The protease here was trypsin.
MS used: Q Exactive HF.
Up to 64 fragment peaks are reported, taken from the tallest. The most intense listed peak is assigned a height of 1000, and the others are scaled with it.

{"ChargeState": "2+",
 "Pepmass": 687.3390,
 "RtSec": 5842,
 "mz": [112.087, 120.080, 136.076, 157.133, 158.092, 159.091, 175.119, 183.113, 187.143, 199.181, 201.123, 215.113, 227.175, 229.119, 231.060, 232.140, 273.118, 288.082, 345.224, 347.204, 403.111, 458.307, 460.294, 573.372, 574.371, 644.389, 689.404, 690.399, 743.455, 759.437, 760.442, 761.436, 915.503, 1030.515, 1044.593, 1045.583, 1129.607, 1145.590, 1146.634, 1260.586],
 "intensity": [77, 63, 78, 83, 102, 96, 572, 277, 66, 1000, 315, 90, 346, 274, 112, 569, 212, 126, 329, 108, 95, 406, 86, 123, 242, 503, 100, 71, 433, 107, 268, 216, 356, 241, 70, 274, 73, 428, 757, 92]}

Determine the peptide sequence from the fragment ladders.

The precursor sits at m/z 687.3390 with charge 2+, so the neutral mass is 1372.663 Da.

y series from the C-terminal end, starting value H2O + H+ (19.018):
y1 175.119: +156.101 = R
y2 232.140: +57.021 = G
y3 345.224: +113.084 = L/I
y4 458.307: +113.083 = L/I
y5 644.389: +186.082 = W
y6 743.455: +99.066 = V
y8 915.503: +172.048 = a gap consistent with D + G
y ion 1260.586: +345.083 = a gap that this step does not resolve
Delta mass, final y ion to intact peptide (MH+): 113.08 = L/I

Partial sequence: L<345.083><172.048>VWLLGR. L = Leu or Ile.

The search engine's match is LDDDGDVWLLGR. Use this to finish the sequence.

345.083 Da is DDD, whose residues add up to 345.081.
172.048 Da is GD, whose residues add up to 172.048.
Total: 1372.662 Da calculated, 1372.663 Da from the precursor.

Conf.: 99%
Fragment ions:
  175.119 y1
  232.140 y2
  345.224 y3
  458.307 y4
  644.389 y5
  743.455 y6
  915.503 y8
  1260.586 y11
  229.119 b2
  158.092 y1-NH3
  215.113 y2-NH3
  201.123 a2
  199.181 int(LL-CO)
  227.175 int(LL)
  231.060 int(DD)
  288.082 int(DDG)
  403.111 int(DDDG)
  112.087 imm R-NH3
  159.091 imm W